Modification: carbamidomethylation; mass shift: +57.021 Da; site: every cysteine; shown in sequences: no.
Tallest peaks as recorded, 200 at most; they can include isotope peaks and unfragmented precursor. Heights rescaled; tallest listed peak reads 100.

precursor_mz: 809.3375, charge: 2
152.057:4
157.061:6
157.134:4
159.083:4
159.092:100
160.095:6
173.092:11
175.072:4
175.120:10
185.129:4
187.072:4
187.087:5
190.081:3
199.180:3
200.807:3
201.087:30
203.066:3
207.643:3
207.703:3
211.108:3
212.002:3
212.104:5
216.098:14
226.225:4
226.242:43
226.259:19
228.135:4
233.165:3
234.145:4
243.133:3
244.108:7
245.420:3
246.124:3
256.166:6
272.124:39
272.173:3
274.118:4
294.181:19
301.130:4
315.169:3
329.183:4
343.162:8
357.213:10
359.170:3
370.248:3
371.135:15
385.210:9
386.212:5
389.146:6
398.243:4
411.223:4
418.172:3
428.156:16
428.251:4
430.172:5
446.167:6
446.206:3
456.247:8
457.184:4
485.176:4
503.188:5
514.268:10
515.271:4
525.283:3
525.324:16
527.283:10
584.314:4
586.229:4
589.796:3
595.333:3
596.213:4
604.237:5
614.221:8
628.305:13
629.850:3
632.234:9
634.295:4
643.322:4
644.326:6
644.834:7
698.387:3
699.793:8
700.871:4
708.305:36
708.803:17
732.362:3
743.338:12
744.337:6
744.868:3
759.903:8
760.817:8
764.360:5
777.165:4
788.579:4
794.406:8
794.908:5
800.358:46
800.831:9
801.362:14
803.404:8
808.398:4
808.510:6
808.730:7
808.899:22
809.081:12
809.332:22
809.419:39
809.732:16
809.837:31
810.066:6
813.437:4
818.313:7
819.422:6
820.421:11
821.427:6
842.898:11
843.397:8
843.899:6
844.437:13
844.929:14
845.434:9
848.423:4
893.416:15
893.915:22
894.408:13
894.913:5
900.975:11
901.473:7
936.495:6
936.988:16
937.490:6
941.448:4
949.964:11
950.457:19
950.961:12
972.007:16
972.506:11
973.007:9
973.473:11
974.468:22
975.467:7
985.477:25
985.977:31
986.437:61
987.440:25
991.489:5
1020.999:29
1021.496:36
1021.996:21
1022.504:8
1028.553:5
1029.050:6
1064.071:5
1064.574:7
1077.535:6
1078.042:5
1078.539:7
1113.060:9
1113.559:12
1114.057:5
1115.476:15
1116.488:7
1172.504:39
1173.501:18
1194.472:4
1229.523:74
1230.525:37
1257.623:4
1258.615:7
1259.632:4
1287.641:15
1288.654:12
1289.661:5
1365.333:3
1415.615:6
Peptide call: N[Deamidated]SWGGEWGDNGYFK
How sure: firm, 99%
Mods: deamidation on N1 | Molecular formula: C74H92N18O24 | Precursor error: +4.5 ppm | Explained intensity: 39% | Backbone bonds with an ion: 10 of 13 | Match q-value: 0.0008 | Precursor neutral mass: 1616.660 Da | Order not fixed by the main ion series: N1-S2, G11-Y12, F13-K14
Annotated peaks: y2 (294.181); y4 (514.268); y5 (628.305); y6 (743.338); y7 (800.358); y8 (986.437); y9 (1115.476); y10 (1172.504); y11 (1229.523); y12 (1415.615); y12^2+ (708.305); b2 (203.066); b3 (389.146); b4 (446.167); b5 (503.188); b6 (632.234); b7 (818.313); y12-NH3^2+ (699.793); b3-H2O (371.135); b4-H2O (428.156); b5-H2O (485.176); b6-H2O (614.221); a2 (175.072); a4 (418.172); a6 (604.237); prec^2+ (809.332); internal GE (187.072); internal WG (244.108); internal SW-CO (246.124); internal SW (274.118); internal WGG (301.130); internal WGGE (430.172); W immonium (159.092); W immonium iso1 (160.095); y4 iso1 (515.271); y12^2+ iso1 (708.803); y6 iso1 (744.337); y7 iso1 (801.362); prec^2+ iso1 (809.837); y8 iso1 (987.440); y9 iso1 (1116.488); y10 iso1 (1173.501); y11 iso1 (1230.525)

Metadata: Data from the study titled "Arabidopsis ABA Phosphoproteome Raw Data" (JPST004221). Taxon: Arabidopsis thaliana. The sample: strain: Col-0; genotype: wild type; material: root; treatment: abscisic acid (ABA); dose: 50 µM; time: 0 min; extract: phosphopeptide enrichment (HAMMOC). Enzyme used for proteolysis: trypsin. Spectra from Q Exactive, fragmentation method HCD.